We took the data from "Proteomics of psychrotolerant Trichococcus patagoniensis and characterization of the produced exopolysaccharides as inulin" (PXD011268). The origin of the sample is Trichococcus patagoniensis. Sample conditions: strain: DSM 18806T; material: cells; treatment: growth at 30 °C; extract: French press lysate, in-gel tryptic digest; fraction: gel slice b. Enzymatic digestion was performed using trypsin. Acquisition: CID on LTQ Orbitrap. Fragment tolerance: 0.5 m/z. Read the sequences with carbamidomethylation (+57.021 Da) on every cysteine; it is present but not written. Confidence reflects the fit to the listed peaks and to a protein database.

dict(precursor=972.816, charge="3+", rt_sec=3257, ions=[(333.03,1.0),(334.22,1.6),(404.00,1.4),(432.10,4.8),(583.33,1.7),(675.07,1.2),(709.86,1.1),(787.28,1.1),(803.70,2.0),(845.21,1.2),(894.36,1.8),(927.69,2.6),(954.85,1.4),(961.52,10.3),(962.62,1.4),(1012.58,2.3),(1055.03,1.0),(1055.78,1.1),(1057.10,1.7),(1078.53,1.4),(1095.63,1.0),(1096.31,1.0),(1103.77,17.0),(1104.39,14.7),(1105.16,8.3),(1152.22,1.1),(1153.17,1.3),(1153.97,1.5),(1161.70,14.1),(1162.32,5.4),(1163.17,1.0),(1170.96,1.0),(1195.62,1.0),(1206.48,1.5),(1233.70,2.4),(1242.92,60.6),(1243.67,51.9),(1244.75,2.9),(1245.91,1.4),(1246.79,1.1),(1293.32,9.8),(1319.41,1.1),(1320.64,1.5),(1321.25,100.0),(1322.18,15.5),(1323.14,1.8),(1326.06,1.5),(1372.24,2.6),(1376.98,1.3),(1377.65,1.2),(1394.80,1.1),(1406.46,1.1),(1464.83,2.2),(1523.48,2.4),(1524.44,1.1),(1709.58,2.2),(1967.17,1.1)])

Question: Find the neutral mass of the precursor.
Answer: M = (m/z − 1.00728) × 3 = 2915.426 Da.

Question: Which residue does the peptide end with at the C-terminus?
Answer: Lysine (K)

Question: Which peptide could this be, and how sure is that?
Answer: FQGVYDPSVLTSVFGTGMNIYHEAGVK
ID confidence: secure
Close rivals: none close

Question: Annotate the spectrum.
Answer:
* 1523.48 = y14
* 1709.58 = y16
* 1103.77 = y21(2+)
* 1242.92 = y23(2+)
* 1321.25 = y25(2+)
* 432.10 = b4
* 1161.70 = y22(2+) or y10
* 1524.44 = y14 13C